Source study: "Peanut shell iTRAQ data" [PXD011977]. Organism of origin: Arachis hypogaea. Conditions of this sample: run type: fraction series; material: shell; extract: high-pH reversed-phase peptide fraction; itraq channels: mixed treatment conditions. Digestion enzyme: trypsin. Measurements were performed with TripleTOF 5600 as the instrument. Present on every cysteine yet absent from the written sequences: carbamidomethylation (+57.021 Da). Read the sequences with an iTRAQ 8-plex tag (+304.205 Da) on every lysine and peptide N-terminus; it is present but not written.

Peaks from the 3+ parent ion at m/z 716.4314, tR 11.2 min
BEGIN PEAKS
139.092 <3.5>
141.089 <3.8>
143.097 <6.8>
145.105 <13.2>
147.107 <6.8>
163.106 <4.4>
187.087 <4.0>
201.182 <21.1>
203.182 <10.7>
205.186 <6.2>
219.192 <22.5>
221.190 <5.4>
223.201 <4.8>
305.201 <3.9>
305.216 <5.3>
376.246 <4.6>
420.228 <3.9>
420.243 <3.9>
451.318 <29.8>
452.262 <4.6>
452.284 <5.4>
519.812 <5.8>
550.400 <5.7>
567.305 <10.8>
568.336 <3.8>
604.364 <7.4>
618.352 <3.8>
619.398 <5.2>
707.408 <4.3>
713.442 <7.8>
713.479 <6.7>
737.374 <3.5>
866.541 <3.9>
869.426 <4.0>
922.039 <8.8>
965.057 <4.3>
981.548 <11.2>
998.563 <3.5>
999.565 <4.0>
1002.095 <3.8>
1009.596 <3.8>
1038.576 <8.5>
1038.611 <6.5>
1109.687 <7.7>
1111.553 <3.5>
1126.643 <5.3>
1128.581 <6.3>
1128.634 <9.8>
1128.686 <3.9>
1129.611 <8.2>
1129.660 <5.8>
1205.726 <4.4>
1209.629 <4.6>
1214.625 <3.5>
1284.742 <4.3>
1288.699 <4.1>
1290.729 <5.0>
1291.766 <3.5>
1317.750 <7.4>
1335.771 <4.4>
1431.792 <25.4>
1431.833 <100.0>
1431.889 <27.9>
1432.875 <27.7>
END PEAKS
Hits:
1) DKGEPVTVYVK (confidence 0.90)
Modified residues: only the fixed ones | Molecular formula: C77[13C]21H163N22[15N]3O27 | Monoisotopic mass: 2146.2766 Da | Explained intensity: 14% | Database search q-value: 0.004 | Protein: C2H2-type domain-containing protein (Ahy_A06g027933, A0A445CQ48) | Position in protein: 37-47 | Observed mass: 2146.272 Da
Assignments: 451.318 [y1]; 713.442 [y3]; 1109.687 [y7]; 1317.750 [b7-H2O]; 1038.611 [b4]; 519.812 [b4^2]; 305.216 [tag ion]; 1335.771 [b7]; 420.243 [b1]; 568.336 [b5^2]